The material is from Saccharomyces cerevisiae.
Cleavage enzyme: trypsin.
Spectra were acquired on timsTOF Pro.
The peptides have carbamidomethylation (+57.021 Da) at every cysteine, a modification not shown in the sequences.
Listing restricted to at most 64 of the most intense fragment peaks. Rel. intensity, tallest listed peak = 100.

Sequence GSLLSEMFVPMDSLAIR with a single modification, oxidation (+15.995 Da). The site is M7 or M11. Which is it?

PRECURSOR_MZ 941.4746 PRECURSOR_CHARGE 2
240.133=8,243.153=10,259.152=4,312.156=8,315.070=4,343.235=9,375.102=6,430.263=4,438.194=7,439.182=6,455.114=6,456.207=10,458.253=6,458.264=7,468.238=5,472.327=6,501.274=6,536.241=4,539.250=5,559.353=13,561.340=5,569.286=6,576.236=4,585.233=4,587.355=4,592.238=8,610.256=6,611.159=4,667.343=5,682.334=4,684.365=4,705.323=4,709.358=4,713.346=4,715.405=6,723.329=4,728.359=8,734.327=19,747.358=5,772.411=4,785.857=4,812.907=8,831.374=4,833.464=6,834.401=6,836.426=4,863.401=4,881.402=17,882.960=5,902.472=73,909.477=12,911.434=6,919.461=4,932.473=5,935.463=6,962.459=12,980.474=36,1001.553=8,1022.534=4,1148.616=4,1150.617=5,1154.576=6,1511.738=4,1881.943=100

The answer is M7, corresponding to GSLLSEM[Oxidation]FVPMDSLAIR. Placement on M7 fits b7 at 734.327, y8 at 902.472 and b9 at 980.474; placement on M11 does not.

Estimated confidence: 99%
Assignments:
| m/z | ion |
|---|---|
| 1881.943 | p |
| 902.472 | y8 |
| 980.474 | b9 |
| 734.327 | b7 |
| 881.402 | b8 |
| 559.353 | y5 |
| 909.477 | p-CH4SO^2+ |
| 962.459 | b9-H2O |
| 1001.553 | y9 |
| 240.133 | b3-H2O |
| 812.907 | y14^2+ |
| 458.264 | b5 |
| 472.327 | y4 |
| 569.286 | b6-H2O |
| 501.274 | y9^2+ |
| 747.358 | y13-H2O^2+ |
| 932.473 | p-H2O^2+ |
| 1148.616 | y10 |
| 1511.738 | y13 |
| 863.401 | b8-H2O |
| 430.263 | a5 |